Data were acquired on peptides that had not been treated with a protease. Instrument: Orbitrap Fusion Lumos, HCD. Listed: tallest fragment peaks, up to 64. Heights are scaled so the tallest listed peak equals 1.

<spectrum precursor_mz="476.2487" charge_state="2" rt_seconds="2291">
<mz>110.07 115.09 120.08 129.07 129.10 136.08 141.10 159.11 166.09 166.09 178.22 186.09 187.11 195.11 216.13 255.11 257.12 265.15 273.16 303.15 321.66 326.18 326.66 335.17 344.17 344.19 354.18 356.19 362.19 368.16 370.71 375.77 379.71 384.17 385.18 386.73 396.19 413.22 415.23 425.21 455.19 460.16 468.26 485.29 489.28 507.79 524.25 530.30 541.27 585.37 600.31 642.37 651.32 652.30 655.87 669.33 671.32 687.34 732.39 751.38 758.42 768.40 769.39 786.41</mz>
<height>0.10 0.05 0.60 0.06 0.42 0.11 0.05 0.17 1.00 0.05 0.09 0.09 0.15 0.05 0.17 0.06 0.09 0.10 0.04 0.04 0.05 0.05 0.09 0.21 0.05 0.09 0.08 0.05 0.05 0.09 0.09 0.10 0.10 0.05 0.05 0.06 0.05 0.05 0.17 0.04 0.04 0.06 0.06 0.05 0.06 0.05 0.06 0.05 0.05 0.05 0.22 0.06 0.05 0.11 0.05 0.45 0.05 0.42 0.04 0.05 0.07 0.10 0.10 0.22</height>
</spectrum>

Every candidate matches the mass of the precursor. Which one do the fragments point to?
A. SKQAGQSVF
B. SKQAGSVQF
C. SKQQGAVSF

The answer is A.

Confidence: 0.99
Assigned peaks:
m/z 166.09: y1
m/z 265.15: y2
m/z 216.13: b2
m/z 344.19: b3
m/z 415.23: b4
m/z 600.31: b6
m/z 687.34: b7
m/z 344.17: b7(2+)
m/z 786.41: b8
m/z 326.18: b3-H2O
m/z 669.33: b7-H2O
m/z 335.17: b7-H2O(2+)
m/z 768.40: b8-H2O
m/z 769.39: b8-NH3
m/z 758.42: a8
m/z 129.07: int. AG
m/z 159.11: int. SV-CO
m/z 186.09: int. GQ
m/z 187.11: int. SV
m/z 257.12: int. QAG
m/z 385.18: int. QAGQ
m/z 120.08: imm. F